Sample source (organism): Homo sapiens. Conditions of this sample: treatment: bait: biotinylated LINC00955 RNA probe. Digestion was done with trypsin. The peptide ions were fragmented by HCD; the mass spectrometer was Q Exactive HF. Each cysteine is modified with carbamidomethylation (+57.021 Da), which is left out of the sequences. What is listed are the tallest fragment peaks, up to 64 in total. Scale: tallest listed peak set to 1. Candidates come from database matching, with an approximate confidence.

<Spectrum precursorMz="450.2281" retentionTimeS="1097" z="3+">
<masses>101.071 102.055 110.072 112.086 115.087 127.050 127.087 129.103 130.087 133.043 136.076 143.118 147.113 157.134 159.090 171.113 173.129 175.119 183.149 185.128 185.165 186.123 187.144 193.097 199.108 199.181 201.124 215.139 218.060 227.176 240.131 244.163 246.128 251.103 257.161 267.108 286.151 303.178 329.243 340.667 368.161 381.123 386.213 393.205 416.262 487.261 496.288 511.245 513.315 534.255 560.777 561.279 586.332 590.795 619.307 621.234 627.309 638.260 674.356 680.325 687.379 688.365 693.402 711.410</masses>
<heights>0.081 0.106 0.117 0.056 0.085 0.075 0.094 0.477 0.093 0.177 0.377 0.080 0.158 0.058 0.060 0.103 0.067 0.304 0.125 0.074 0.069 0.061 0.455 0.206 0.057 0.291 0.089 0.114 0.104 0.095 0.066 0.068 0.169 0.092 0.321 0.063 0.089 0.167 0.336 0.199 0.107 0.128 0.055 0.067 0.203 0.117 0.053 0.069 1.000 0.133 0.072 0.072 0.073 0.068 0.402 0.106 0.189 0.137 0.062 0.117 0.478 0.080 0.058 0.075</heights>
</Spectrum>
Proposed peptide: CGYKEPTPIQR (secure, 99%)
Mods: only the fixed ones
Elemental formula: C58H93N17O18S
Calculated mass: 1347.6605 Da
Share of listed intensity explained: 37%
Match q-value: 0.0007
Residues whose order the peaks leave open: C1-G2, K4-E5
Interpreted peaks: 513.315 is y4, 136.076 is Y immonium, 257.161 is y4^2+, 175.119 is y1, 416.262 is y3, 133.043 is a1, 303.178 is y2, 638.260 is b5, 381.123 is b3, 368.161 is b6^2+, 621.234 is b5-NH3, 102.055 is E immonium, 218.060 is b2, 286.151 is y2-NH3, 101.071 is Q immonium, 711.410 is y6, 693.402 is y6-H2O, 112.086 is R-NH3 immonium, 496.288 is y4-NH3